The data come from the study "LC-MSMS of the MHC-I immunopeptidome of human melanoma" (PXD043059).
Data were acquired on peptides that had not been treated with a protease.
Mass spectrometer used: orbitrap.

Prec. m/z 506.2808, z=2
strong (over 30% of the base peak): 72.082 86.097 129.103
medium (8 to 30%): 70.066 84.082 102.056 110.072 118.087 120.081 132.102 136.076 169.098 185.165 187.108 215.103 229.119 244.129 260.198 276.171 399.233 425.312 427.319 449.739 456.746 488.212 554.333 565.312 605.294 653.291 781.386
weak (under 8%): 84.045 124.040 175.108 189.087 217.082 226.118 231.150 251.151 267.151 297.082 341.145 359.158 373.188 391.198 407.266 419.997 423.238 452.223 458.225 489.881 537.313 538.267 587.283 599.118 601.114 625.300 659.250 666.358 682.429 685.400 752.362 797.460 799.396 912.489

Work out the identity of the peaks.
72.082 -> immonium V, 86.097 -> immonium L/I, 84.082 -> immonium K-NH3, 120.081 -> immonium F, 260.198 -> y2, 187.108 -> a2, 132.102 -> y1, 605.294 -> b5, 276.171 -> KF internal, 456.746 -> y7(2+), 554.333 -> y4, 215.103 -> b2, 399.233 -> y6(2+), 244.129 -> DK internal, 407.266 -> y3, 587.283 -> b5-H2O, 912.489 -> y7, 682.429 -> y5, 538.267 -> DKFF internal, 391.198 -> DKF internal, 797.460 -> y6, 752.362 -> b6, 423.238 -> KFF internal, 359.158 -> DDK internal, 537.313 -> y4-NH3, 458.225 -> b4

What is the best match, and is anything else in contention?
#1 VDDKFFKL: very strong

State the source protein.
U3 small nucleolar ribonucleoprotein protein MPP10 (MPHOSPH10, O00566), residues 200 to 207.

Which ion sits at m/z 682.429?
m/z 682.429, ion y5, the last 5 residues (KFFKL), charge 1+.